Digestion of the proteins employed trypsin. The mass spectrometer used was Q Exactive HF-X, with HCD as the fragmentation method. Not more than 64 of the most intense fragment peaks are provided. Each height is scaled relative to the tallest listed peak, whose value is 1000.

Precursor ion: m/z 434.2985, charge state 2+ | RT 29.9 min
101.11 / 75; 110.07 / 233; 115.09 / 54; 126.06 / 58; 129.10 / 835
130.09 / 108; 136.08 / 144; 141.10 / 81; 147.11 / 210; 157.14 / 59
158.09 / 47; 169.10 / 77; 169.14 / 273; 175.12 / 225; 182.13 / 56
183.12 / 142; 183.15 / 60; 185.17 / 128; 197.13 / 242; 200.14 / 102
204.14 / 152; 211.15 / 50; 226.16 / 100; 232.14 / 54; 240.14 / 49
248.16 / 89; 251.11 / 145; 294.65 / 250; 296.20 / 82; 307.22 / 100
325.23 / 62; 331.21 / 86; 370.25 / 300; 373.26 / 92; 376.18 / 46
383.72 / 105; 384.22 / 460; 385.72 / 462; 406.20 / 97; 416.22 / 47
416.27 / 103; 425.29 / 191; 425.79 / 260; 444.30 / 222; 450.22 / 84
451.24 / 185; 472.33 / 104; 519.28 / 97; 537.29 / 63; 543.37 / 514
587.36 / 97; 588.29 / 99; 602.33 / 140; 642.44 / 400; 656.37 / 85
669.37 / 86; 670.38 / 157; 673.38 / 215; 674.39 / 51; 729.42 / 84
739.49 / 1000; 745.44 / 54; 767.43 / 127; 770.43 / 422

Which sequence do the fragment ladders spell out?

The neutral mass is 866.582 Da for the 2+ precursor at m/z 434.2985.

y series, read from the C-terminus, starting from water plus a proton (19.018):
y1 175.12: +156.10 = R
y2 232.14: +57.02 = G
y3 331.21: +99.07 = V
y4 444.30: +113.09 = L/I
y5 543.37: +99.07 = V
y6 642.44: +99.07 = V
y7 739.49: +97.05 = P
Step from the last y ion to MH+: 128.10 = K

b series read N-terminus first; origin at a proton (1.007):
b2 226.16: +225.15 = a gap consistent with K + P
b3 325.23: +99.07 = V

Peptide: KPVVIVGR | calculated mass: 866.570 Da. Caveat: nothing in these steps tells L from I.

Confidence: almost certain, 99%
Fragment ions: {"a1": 101.11, "y1-NH3": 158.09, "y1": 175.12, "b4-NH3(2+)": 204.14, "b2": 226.16, "y2": 232.14, "int(PVV)": 296.20, "b3-H2O": 307.22, "b3": 325.23, "y3": 331.21, "y7(2+)": 370.25, "precursor-H2O(2+)": 425.29, "precursor-NH3(2+)": 425.79, "y4": 444.30, "y5": 543.37, "y6": 642.44, "y7": 739.49}